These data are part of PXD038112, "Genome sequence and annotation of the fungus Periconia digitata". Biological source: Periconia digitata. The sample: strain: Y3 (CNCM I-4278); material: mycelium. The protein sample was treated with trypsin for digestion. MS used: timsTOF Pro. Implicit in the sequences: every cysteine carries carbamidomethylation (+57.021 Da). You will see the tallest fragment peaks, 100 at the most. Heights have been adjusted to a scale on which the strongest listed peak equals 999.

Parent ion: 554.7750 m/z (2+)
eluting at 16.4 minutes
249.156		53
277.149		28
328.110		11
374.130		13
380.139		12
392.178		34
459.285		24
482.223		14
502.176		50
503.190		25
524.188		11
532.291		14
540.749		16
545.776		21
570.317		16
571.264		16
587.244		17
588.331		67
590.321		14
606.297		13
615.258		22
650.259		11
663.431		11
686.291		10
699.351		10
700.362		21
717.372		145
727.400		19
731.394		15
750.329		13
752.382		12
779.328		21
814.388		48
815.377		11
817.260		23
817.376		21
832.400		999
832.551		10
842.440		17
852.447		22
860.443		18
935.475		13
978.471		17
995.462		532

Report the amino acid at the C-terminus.
Lysine, written K.

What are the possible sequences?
{"LYDEEQLAK": 0.99}

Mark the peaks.
mz,ion
249.156,a(2)
277.149,b(2)
392.178,b(3)
459.285,y(4)
502.176,int. DEEQ
545.776,precursor-H2O^2
570.317,y(5)-H2O
588.331,y(5)
650.259,b(5)
717.372,y(6)
814.388,y(7)-H2O
815.377,y(7)-NH3
832.400,y(7)
995.462,y(8)

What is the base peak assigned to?
m/z 832.400 is identified as y(7), representing the last 7 residues (DEEQLAK), charge 1+.